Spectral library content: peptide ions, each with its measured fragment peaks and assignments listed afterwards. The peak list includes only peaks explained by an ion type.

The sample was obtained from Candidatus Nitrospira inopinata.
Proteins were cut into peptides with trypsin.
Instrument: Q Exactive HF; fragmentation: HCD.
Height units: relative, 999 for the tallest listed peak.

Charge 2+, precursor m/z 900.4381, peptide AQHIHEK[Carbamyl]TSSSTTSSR
337.162 | 999 "b3"; 891.923 | 492 "parent-NH3^2"; 450.247 | 392 "b4"; 913.424 | 268 "y9"; 587.306 | 174 "b5"; 251.151 | 160 "internal-HI"; 716.349 | 154 "b6"; 319.152 | 154 "b3-H2O";
1084.524 | 133 "y10"; 1213.567 | 130 "y11"; 422.252 | 128 "a4"; 800.889 | 126 "y14^2"; 812.376 | 118 "y8"; 792.377 | 110 "y14-NH3^2"; 223.156 | 105 "internal-HI-CO"; 559.310 | 81 "a5";
1196.544 | 77 "y11-NH3"; 638.310 | 71 "y6"; 1067.498 | 68 "y10-NH3"; 725.343 | 64 "y7"; 1446.683 | 64 "y13-NH3"; 175.120 | 58 "y1"; 1463.707 | 54 "y13"; 891.427 | 42 "parent-H2O^2";
349.184 | 42 "y3"; 887.448 | 41 "b7"; 320.136 | 35 "b3-NH3"; 551.279 | 33 "y5"; 267.108 | 32 "internal-HE"; 1195.554 | 29 "y11-H2O"; 262.152 | 27 "y2"; 732.361 | 27 "y13^2";
183.077 | 24 "b2-NH3"; 723.848 | 24 "y13-NH3^2"; 249.099 | 24 "internal-HE-H2O"; 688.354 | 23 "a6"; 1332.621 | 23 "b12-H2O"; 432.236 | 22 "b4-H2O"
Reliability: fairly high

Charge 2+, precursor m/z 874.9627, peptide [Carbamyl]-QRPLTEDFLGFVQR
1421.745 | 999 "y12"; 175.120 | 914 "y1"; 328.173 | 522 "b2"; 883.430 | 498 "b7"; 981.516 | 244 "y8"; 1211.610 | 227 "y10"; 286.152 | 195 "y2-NH3"; 172.072 | 180 "b1";
1200.605 | 170 "b10"; 158.093 | 164 "y1-NH3"; 1110.558 | 159 "y9"; 780.917 | 158 "y13-NH3^2"; 606.339 | 131 "y5"; 285.169 | 126 "y2-H2O"; 1347.667 | 116 "b11"; 157.109 | 112 "y1-H2O";
1030.501 | 108 "b8"; 385.221 | 89 "y3-NH3"; 789.428 | 87 "y13^2"; 303.178 | 85 "y2"; 1143.584 | 85 "b9"; 865.952 | 81 "parent-H2O^2"; 311.147 | 74 "b2-NH3"
Reliability: fairly high

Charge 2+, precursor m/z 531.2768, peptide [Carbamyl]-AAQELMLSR
748.403 | 999 "y6"; 619.361 | 801 "y5"; 115.051 | 785 "b1"; 86.097 | 763 "L/I immonium"; 506.276 | 717 "y4"; 375.236 | 471 "y3"; 429.730 | 398 "y7-H2O^2"; 175.119 | 386 "y1";
200.103 | 386 "internal-AQ"; 262.151 | 386 "y2"; 101.072 | 341 "Q immonium"; 186.088 | 333 "b2"; 876.462 | 289 "y7"; 859.436 | 270 "y7-NH3"; 87.056 | 260 "a1"; 443.189 | 228 "b4";
947.499 | 208 "y8"; 102.056 | 201 "E immonium"; 84.045 | 198 "E-H2O immonium"; 258.109 | 191 "internal-QE"; 329.146 | 189 "internal-AQE"; 314.146 | 130 "b3"; 158.093 | 116 "a2"; 730.393 | 106 "y6-H2O";
215.140 | 85 "internal-EL-CO"; 245.125 | 68 "y2-NH3"; 243.134 | 66 "internal-EL"; 240.098 | 63 "internal-QE-H2O"; 358.209 | 55 "y3-NH3"; 104.053 | 53 "M immonium"; 556.274 | 52 "b5"; 371.194 | 52 "internal-QEL";
297.119 | 47 "b3-NH3"; 426.163 | 45 "b4-NH3"; 230.114 | 42 "internal-QE-CO"; 112.087 | 41 "R-NH3 immonium"; 858.447 | 35 "y7-H2O"; 374.175 | 34 "internal-ELM"; 442.230 | 29 "internal-AQEL"; 356.167 | 28 "internal-ELM-H2O"
Reliability: fairly high